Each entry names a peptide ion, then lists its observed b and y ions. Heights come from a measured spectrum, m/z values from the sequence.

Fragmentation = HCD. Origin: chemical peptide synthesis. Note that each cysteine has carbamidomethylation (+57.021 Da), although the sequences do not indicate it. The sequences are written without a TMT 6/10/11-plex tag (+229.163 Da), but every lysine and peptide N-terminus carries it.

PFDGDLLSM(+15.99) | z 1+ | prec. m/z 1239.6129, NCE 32
1074.57[320] "b8",987.53[619] "b7",874.45[599] "b6",761.37[999] "b5",646.34[70] "b4",589.32[959] "b3",474.29[150] "b2"

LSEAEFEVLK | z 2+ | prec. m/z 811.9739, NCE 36
1280.69[390] "y9",1247.67[260] "b9",1193.66[100] "y8",1134.59[529] "b8",1064.62[260] "y7",1035.52[999] "b7",993.58[180] "y6",906.48[380] "b6"
864.54[360] "y5",759.41[659] "b5",717.47[260] "y4",630.37[330] "b4",588.43[440] "y3",559.33[529] "b3",489.36[609] "y2",430.29[300] "b2"
376.28[949] "y1",343.25[579] "b1"

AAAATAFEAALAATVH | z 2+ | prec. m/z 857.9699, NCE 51
1104.59[10] "b10",1033.55[50] "b9",962.51[120] "b8",833.47[210] "b7",686.40[879] "b6",615.37[569] "b5",514.32[480] "b4",443.28[480] "b3"
372.24[370] "b2",356.19[10] "y3",301.21[330] "b1",255.15[80] "y2",156.08[999] "y1"

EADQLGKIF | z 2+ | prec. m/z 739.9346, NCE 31
1120.66[320] "y8",1049.62[230] "y7",934.59[599] "y6",843.44[130] "b6",806.53[200] "y5",786.42[290] "b5",693.45[380] "y4",673.34[220] "b4"
657.40[979] "b8^2",636.43[80] "y3",600.85[999] "b7^2",545.28[849] "b3",430.25[160] "b2",359.21[230] "b1",166.09[40] "y1"

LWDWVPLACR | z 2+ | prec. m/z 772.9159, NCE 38
1210.68[20] "b8",1202.58[370] "y9",1139.65[40] "b7",1026.56[20] "b6",1016.50[180] "y8",929.51[430] "b5",901.47[909] "y7",830.44[490] "b4"
715.39[150] "y6",644.36[999] "b3",616.32[519] "y5",529.33[160] "b2",519.27[20] "y4",406.19[70] "y3",343.25[629] "b1",335.15[70] "y2"
175.12[340] "y1"

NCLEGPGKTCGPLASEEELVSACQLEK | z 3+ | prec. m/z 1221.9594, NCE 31
1580.82[110] "y25^2",1534.80[110] "y11",1524.28[80] "y24^2",1431.24[70] "y22^2",1415.77[80] "b9",1405.76[130] "y10",1379.69[100] "b22^2",1344.17[110] "b21^2"
1300.66[569] "b20^2",1276.71[160] "y9",1251.12[430] "b19^2",1194.58[450] "b18^2",1163.63[400] "y8",1130.06[190] "b17^2",1065.54[619] "b16^2",1064.56[999] "y7"
1001.02[160] "b15^2",977.53[240] "y6",957.50[430] "b14^2",921.98[340] "b13^2",906.49[300] "y5",816.92[140] "b11^2",803.39[180] "b5",788.40[160] "b10^2"
708.39[60] "b9^2",657.87[90] "b8^2",618.40[130] "y3",617.33[110] "b3",505.32[200] "y2",504.24[100] "b2",376.28[460] "y1",344.21[70] "b1"

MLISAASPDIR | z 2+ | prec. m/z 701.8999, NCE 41
1228.68[20] "b10",1115.60[30] "b9",1042.59[50] "y10",929.51[50] "y9",903.52[50] "b7",745.45[120] "b5",729.39[30] "y7",674.41[140] "b4"
658.35[20] "y6",587.38[150] "b3",500.28[30] "y4",474.29[310] "b2",361.21[380] "b1",288.20[999] "y2",175.12[380] "y1"

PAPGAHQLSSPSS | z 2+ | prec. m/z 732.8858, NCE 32
1175.64[70] "b10",1088.60[50] "b9",1067.51[20] "y11",1001.57[60] "b8",888.49[80] "b7",842.40[20] "y8",760.43[170] "b6",705.34[20] "y7"
680.36[70] "b12^2",636.85[20] "b11^2",623.37[130] "b5",588.32[210] "b10^2",577.28[30] "y6",552.33[20] "b4",544.81[280] "b9^2",501.29[619] "b8^2"
464.20[20] "y5",444.75[999] "b7^2",398.26[130] "b2",380.72[180] "b6^2",377.17[120] "y4",290.13[490] "y3",193.08[30] "y2"

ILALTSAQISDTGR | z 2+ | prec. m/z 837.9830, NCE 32
1500.85[30] "b13",1342.78[160] "b11",1332.71[450] "y13",1227.75[20] "b10",1219.63[310] "y12",1148.59[230] "y11",1140.72[70] "b9",1035.51[290] "y10"
1027.63[150] "b8",934.46[170] "y9",899.58[90] "b7",847.43[80] "y8",828.54[90] "b6",776.39[60] "y7",741.51[190] "b5",648.33[60] "y6"
640.46[320] "b4",535.25[80] "y5",527.38[509] "b3",456.34[500] "b2",448.22[50] "y4",343.25[789] "b1",333.19[999] "y3",232.14[50] "y2"
175.12[130] "y1"